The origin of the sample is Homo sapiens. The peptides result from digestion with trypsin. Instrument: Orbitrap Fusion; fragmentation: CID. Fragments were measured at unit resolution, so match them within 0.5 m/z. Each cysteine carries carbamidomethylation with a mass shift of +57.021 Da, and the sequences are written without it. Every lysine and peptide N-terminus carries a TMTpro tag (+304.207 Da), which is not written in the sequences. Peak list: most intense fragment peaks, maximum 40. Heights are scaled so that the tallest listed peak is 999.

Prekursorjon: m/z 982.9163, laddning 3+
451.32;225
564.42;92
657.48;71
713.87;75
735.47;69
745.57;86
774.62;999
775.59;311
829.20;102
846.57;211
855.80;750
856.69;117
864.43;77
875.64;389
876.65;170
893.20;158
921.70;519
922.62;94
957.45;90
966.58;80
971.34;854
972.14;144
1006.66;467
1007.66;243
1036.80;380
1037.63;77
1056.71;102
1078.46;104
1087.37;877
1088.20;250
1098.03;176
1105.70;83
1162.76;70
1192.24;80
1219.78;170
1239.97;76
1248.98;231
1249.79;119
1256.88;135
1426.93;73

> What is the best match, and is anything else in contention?
LLDVTPLSLGIETAGGVMTPLIK
Probability: 99%

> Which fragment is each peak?
451.32: y1, 564.42: y2, 657.48: b10++, 713.87: b11++, 745.57: b4, 774.62: y4, 775.59: y4 iso1, 829.20: b13++, 846.57: b5, 855.80: b14-H2O++, 864.43: b14++, 875.64: y5, 876.65: y5 iso1, 893.20: b15++, 921.70: b16++, 971.34: b17++, 1006.66: y6, 1007.66: y6 iso1, 1036.80: b18++, 1056.71: b7, 1087.37: b19++, 1105.70: y7, 1162.76: y8, 1192.24: b21++, 1219.78: y9, 1239.97: b22-H2O++, 1248.98: b22++, 1256.88: b9, 1426.93: b11

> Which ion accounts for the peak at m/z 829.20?
You are looking at b13++ at m/z 829.20, which corresponds to the first 13 residues (LLDVTPLSLGIET), charge 2+.